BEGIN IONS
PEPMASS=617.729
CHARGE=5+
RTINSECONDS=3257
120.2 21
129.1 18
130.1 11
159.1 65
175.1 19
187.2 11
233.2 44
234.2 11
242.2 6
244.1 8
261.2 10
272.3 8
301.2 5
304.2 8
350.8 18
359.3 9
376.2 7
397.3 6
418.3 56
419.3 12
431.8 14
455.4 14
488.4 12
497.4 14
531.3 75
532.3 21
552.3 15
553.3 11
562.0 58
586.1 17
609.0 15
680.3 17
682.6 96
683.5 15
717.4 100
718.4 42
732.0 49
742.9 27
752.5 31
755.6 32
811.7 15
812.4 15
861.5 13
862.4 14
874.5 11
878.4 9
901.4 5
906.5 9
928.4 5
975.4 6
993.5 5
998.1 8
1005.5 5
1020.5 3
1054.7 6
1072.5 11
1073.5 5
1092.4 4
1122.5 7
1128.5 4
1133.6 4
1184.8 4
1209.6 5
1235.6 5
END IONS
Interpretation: FIDNPRHIEIQVLGDKHGNALWLNER
How sure: 99%
Molecular formula: C138H214N42O39; Monoisotopic mass: 3083.6053 Da; Backbone bonds with an ion: 18 of 25; Source protein: Propionyl-CoA carboxylase alpha chain, mitochondrial (Pcca, Q91ZA3); Location: 259-284; Protein's organism: Mus musculus; Precursor neutral mass: 3083.609 Da; Residues whose order the peaks leave open: F1-I2, N4-I8, G14-D15, G18-N19
What each peak is: 175.1 y(1) | 304.2 y(2) | 418.3 y(3) | 531.3 y(4) | 717.4 y(5) | 359.3 y(5)(2+) | 901.4 y(7) | 1072.5 y(9) | 1209.6 y(10) | 755.6 y(13)(2+) | 861.5 y(15)(2+) | 261.2 b(2) | 376.2 b(3) | 993.5 b(8) | 497.4 b(8)(2+) | 1122.5 b(9) | 562.0 b(9)(2+) | 1235.6 b(10) | 682.6 b(11)(2+) | 732.0 b(12)(2+) | 874.5 b(15)(2+) | 1092.4 b(19)(2+) | 752.5 b(20)(3+) | 1184.8 b(21)(2+) | 1054.7 y(9)-H2O | 862.4 b(7)-H2O | 975.4 b(8)-H2O | 998.1 b(17)-H2O(2+) | 233.2 a(2) | 159.1 Imm-W | 419.3 y(3) iso1 | 532.3 y(4) iso1 | 718.4 y(5) iso1 | 1073.5 y(9) iso1

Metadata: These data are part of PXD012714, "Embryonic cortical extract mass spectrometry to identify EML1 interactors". Species sampled: Mus musculus. Sample details: strain: Swiss; material: embryonic cerebral cortex lysate; time: embryonic day 13.5; extract: Strep-Tactin pull-down, on-bead tryptic digest. Digestion: trypsin. MS/MS on Orbitrap Fusion, fragmentation by HCD. Fragments were measured at unit resolution, so match them within 0.5 m/z.